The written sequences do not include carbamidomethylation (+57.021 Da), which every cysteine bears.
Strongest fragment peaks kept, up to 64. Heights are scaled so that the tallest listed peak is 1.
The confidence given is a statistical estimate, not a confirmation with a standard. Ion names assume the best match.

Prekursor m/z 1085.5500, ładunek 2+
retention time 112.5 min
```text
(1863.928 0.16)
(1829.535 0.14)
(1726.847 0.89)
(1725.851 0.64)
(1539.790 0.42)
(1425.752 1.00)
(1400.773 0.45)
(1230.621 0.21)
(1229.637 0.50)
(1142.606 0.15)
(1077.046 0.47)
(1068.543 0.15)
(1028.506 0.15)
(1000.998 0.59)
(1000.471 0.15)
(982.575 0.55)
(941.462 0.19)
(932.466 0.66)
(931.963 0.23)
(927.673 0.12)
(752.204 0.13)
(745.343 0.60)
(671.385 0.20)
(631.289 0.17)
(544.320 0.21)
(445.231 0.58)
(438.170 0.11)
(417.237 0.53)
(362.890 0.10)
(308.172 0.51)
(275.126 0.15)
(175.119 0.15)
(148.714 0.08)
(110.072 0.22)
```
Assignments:
  110.072 imm H
  175.119 y1
  275.126 internal HH
  308.172 b3
  417.237 a4
  438.170 internal HGEN
  445.231 b4
  544.320 y4
  631.289 b6
  745.343 b7
  931.963 y16^2
  941.462 b9
  982.575 y8
  1028.506 b10
  1077.046 precursor-NH3^2
  1142.606 y9
  1229.637 y10
  1425.752 y12
  1539.790 y13
  1725.851 y15
  1726.847 y15+i
Leading candidate: VAHHGENPVSCPELVQQLR
Probability: 99%
Calculated monoisotopic mass: 2169.0749 Da
Precursor mass error: +4.8 ppm
Bond coverage: 9 of 18
From protein: Mediator of RNA polymerase II transcription subunit 1 (MED1, Q15648)
Residues: 125-143
Observed mass: 2169.085 Da
Residues the ladder does not order: V1-H3, G5-E6, P8-V9, P12-V15, Q16-L18

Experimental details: The sample is from Homo sapiens. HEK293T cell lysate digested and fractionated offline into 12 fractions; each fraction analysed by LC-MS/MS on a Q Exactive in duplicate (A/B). Sample details: strain: HEK293T; material: cells; method: Q Exactive, data-dependent MS/MS. The proteins had been digested by trypsin. MS2 fragmentation method: HCD.